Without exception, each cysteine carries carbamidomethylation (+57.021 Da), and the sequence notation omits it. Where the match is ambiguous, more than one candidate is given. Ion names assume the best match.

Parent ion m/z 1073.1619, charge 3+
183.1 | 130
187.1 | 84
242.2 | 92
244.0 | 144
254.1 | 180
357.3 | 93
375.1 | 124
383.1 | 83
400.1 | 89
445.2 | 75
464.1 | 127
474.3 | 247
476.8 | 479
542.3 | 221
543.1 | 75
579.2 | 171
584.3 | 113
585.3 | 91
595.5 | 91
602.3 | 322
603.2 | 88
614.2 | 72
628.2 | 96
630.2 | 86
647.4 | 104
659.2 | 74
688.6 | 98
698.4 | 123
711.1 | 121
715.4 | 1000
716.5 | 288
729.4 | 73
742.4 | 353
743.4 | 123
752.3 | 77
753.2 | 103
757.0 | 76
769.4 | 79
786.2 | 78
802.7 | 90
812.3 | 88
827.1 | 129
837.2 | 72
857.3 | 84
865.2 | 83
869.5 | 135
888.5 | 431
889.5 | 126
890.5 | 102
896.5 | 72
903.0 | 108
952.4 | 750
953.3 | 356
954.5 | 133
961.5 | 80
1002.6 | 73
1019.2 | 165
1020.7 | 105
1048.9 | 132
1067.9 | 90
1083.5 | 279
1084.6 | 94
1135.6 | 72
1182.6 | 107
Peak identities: 464.1 y4, 579.2 y5 +D, 742.4 y6 +Y, 952.4 y8 +PI, 476.8 y8²⁺, 1083.5 y9 +M, 542.3 y9²⁺, 1182.6 y10 +V, 242.2 b2 +IK, 715.4 b6, 812.3 b7 +P, 869.5 b8 +G, 786.2 b15²⁺, 1067.9 b20²⁺, 375.1 y3-H2O, 698.4 b6-NH3, 716.5 b6 isotope, 743.4 y6 isotope, 953.3 y8 isotope, 1084.6 y9 isotope
Leading candidate: IKNEMVPGVEGGMTQYDGEVMPIYDAAM[+15.9949]R
P(correct): 0.90
PTMs: oxidation on M28; Chemical formula: C137H217N35O46S4; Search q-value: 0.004; Measured neutral mass: 3216.464 Da; Residues the ladder does not order: I1-K2, N3-V6, V9-Q15, Y16-E19, P22-I23, A26-R29

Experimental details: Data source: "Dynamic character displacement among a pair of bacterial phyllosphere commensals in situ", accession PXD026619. The study's record names Rhizobium sp. Leaf68 and Sphingomonas sp. Leaf257. Proteins were cut into peptides with trypsin. Acquisition: HCD on Orbitrap Fusion. The fragment scans are low resolution (about ±0.5 m/z).